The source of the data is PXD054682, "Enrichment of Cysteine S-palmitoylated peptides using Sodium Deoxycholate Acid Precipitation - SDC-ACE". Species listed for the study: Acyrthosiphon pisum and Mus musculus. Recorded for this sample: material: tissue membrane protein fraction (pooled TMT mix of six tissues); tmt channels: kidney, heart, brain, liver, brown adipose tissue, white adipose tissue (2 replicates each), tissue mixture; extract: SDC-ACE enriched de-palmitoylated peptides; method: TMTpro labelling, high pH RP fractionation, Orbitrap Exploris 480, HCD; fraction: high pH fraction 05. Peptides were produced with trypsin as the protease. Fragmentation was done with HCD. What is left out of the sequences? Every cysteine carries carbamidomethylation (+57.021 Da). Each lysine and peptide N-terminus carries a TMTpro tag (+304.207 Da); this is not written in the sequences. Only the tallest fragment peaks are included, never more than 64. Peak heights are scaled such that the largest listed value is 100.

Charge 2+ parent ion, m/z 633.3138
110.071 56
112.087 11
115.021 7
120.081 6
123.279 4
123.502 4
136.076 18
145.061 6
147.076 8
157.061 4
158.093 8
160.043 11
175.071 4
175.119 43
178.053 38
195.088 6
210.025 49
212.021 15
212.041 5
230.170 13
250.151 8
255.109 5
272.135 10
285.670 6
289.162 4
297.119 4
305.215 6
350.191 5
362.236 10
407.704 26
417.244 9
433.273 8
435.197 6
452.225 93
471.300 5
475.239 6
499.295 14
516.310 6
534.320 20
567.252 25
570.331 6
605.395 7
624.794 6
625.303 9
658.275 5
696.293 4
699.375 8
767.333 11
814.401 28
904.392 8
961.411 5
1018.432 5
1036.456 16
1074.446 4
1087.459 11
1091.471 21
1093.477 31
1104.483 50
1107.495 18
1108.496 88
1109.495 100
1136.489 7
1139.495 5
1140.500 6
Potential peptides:
1. GHAEDYNR - 0.99
Modifications: only the fixed ones; Chemical formula: C47[13C]7H81N15[15N]2O18; Theoretical neutral mass: 1264.6121 Da; Mass error: +0.7 ppm; Bonds covered: 7 of 7; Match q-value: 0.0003
Assignments: y3 (452.23), imm. H (110.07), y1 (175.12), b5 (814.40), b5^2 (407.70), y4 (567.25), imm. Y (136.08), b2 (499.30), y6 (767.33), imm. R-NH3 (112.09), b1 (362.24), y2-NH3 (272.14), y7 (904.39), b4 (699.38), y1-NH3 (158.09), precursor-NH3^2 (624.79), y3-NH3 (435.20), intact tag (305.22), b3 (570.33), b4^2 (350.19), a2 (471.30), y2 (289.16), y5 (696.29)